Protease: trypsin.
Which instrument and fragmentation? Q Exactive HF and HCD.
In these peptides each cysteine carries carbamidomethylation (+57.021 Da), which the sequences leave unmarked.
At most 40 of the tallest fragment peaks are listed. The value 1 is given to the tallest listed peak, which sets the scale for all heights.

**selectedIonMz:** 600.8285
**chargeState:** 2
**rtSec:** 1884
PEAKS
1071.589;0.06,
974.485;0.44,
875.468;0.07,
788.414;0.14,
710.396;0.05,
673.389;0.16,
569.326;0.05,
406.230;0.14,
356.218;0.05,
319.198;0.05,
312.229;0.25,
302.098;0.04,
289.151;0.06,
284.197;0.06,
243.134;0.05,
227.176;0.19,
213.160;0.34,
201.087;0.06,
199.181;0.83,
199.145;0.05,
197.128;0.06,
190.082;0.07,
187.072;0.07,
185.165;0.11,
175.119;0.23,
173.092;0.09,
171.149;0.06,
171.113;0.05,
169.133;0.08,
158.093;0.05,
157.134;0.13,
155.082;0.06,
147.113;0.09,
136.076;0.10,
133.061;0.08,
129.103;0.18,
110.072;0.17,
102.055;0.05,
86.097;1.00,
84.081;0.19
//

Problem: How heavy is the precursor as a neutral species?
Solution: Multiplying (m/z − 1.00728) by 2 gives a neutral mass of 1199.642 Da.

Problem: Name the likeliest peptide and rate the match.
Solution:
#1 LLGEDAPVSTAK - 99%

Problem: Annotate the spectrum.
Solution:
84.081,immonium K-NH3
86.097,immonium L/I
102.055,immonium E
129.103,y1-H2O
147.113,y1
155.082,TA-H2O internal
169.133,PV-CO internal
171.113,LG internal
173.092,TA internal
187.072,GE internal
197.128,PV internal
199.181,a2
227.176,b2
284.197,b3
302.098,GED internal
319.198,y3
406.230,y4
673.389,y7
788.414,y8
974.485,y10

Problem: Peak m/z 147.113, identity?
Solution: That's y1 at m/z 147.113, in other words the last residue (K), charge 1+.

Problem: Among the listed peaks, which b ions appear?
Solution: b2 and b3.

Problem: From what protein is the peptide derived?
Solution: ATP synthase subunit alpha (atpA, A0ABY6IC07), residues 519 to 530.